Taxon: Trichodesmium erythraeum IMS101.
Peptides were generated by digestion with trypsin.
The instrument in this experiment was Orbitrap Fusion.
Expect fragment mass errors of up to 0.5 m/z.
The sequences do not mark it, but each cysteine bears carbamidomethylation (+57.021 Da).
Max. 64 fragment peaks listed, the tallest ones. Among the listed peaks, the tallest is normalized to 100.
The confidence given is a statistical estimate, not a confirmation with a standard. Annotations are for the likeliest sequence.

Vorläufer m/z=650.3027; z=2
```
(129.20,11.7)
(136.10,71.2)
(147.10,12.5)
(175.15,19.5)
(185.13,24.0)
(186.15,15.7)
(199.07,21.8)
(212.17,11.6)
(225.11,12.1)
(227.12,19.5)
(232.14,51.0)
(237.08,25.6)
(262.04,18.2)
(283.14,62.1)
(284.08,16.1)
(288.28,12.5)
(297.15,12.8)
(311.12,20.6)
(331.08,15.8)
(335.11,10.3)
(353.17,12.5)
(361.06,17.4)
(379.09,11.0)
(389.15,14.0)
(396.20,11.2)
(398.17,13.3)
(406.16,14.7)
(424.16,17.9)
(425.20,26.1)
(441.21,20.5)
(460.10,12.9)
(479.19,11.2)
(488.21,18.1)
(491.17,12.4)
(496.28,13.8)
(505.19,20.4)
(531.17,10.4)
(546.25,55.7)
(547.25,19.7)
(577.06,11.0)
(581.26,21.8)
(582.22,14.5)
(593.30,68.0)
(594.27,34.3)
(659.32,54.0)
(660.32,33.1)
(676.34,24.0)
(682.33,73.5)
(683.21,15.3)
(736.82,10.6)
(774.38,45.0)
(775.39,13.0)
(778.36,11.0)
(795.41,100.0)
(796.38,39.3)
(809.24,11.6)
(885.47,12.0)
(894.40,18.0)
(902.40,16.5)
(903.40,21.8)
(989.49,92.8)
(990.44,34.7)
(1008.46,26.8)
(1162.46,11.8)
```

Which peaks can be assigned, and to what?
{"y1": 175.15, "y2": 232.14, "y5": 581.26, "y6": 682.33, "y7": 795.41, "y7++": 398.17, "y8": 894.40, "y9": 1008.46, "b4": 406.16, "b5": 505.19, "b4-NH3": 389.15, "b5-NH3": 488.21, "y7-NH3 or a8": 778.36, "y6 isotope": 683.21, "y7 isotope": 796.38}

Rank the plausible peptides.
SGM[Oxidation]NVITSFDGR
Confidence in the match: very high

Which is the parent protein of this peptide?
Histidine--tRNA ligase (hisS, Q117Y8), residues 394 to 405.

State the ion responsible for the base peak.
m/z 795.41 corresponds to y7, i.e. the last 7 residues (ITSFDGR), charge 1+.

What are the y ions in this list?
y1, y2, y5, y6, y7, y8 and y9.